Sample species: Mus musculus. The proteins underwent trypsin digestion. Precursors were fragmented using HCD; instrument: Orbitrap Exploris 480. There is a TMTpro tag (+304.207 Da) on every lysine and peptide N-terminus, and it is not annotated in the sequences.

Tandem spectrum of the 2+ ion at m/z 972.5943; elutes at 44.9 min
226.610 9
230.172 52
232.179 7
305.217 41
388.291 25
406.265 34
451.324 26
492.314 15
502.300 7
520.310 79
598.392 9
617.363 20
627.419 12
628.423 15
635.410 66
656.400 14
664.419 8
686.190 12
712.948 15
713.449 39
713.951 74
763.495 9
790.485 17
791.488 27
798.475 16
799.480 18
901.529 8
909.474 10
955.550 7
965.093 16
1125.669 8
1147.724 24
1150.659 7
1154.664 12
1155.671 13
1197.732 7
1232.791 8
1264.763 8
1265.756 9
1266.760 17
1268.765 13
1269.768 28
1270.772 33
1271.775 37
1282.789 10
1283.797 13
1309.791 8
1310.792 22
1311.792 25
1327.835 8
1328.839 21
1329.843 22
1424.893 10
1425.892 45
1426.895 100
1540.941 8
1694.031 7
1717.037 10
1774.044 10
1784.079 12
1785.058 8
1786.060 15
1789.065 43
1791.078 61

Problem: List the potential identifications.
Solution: TNPPKYPSK - 95%

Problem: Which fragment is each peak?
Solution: 520.310 [b(2)] | 635.410 [y(3)] | 305.217 [cleaved tag] | 406.265 [b(1)] | 451.324 [y(1)] | 617.363 [b(3)] | 790.485 [PPKY internal] | 798.475 [y(4)] | 712.948 [y(7)^2+] | 492.314 [a(2)] | 627.419 [PPK internal] | 1424.893 [y(7)] | 1309.791 [b(6)] | 1327.835 [y(6)] | 664.419 [y(6)^2+] | 502.300 [b(2)-H2O]

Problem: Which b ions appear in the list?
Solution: b1, b2, b3 and b6.

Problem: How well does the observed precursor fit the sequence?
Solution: Calculated m/z: 972.5904; error: +4.0 ppm.

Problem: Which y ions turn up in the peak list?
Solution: y1, y3, y4, y6 and y7.

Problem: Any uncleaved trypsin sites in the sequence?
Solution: Missed cleavages: 1; C-terminal to K5.